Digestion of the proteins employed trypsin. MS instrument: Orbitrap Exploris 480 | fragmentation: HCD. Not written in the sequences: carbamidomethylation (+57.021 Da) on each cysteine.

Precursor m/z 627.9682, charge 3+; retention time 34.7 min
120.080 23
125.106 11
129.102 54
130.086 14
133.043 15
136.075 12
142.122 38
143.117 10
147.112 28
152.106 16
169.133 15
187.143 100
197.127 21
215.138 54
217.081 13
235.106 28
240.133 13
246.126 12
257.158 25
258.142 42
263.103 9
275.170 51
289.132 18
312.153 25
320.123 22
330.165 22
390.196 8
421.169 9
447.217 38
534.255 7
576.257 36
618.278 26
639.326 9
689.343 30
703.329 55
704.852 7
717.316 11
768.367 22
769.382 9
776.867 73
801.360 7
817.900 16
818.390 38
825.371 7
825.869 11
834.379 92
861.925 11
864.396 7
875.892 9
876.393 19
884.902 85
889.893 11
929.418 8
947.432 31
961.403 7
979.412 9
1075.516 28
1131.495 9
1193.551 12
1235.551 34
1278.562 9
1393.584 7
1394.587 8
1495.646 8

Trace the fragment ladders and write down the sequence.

Converting the precursor at m/z 627.9682 (3+) to neutral mass gives 1880.883 Da.

y ladder, starting at 19.018 for water plus a proton, read from the C-terminus:
y1 147.112: +128.094 = K
y2 275.170: +128.058 = Q
y3 390.196: +115.026 = D
y4 447.217: +57.021 = G
y5 576.257: +129.040 = E
y6 689.343: +113.086 = L/I
y7 818.390: +129.047 = E
y8 947.432: +129.042 = E
y9 1075.516: +128.084 = K
y10 1235.551: +160.035 = C(+57.02)
End of the y ladder to MH+: 646.34 = an unresolved gap

Series: b; read from: N-terminus; start: a proton (1.007):
b2 215.138: +214.131 = a gap that could be L/I + T
b3 330.165: +115.027 = D
b5 534.255: +204.090 = a gap that could be F + G
b(n) 1193.551: +659.296 = an unresolved gap

The complement of y 1235.551 lies 113.09 from b 534.255: L/I

Sequence with mass gaps: [214.131 Da]D[204.090 Da]LCKEELEGDQK. I and L are not distinguished.

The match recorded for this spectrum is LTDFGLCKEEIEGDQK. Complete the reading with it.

The gap of 214.131 is LT, calculated 214.132.
The gap of 204.090 is FG, calculated 204.090.
Calculated mass 1880.883 Da; observed 1880.883 Da.

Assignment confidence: almost certain, 99%
Annotation: immonium F at 120.080; y1-18 at 129.102; y1-17 at 130.086; immonium C(cam) at 133.043; y1 at 147.112; a2 at 187.143; b2-18 at 197.127; b2 at 215.138; internal-TD at 217.081; internal-DF-28 at 235.106; y2-18 at 257.158; y2-17 at 258.142; internal-DF at 263.103; y2 at 275.170; internal-CK at 289.132; b3-18 at 312.153; internal-DFG at 320.123; b3 at 330.165; y3 at 390.196; internal-TDFG at 421.169; y4 at 447.217; b5 at 534.255; y5 at 576.257; y10^2 at 618.278; y6 at 689.343; y12^2 at 703.329; y13^2 at 776.867; y7-17 at 801.360; y7 at 818.390; y14-18^2 at 825.371; y14-17^2 at 825.869; y14^2 at 834.379; y15-18^2 at 875.892; y15-17^2 at 876.393; y15^2 at 884.902; y8-18 at 929.418; y8 at 947.432; y9 at 1075.516; b10 at 1193.551; y10 at 1235.551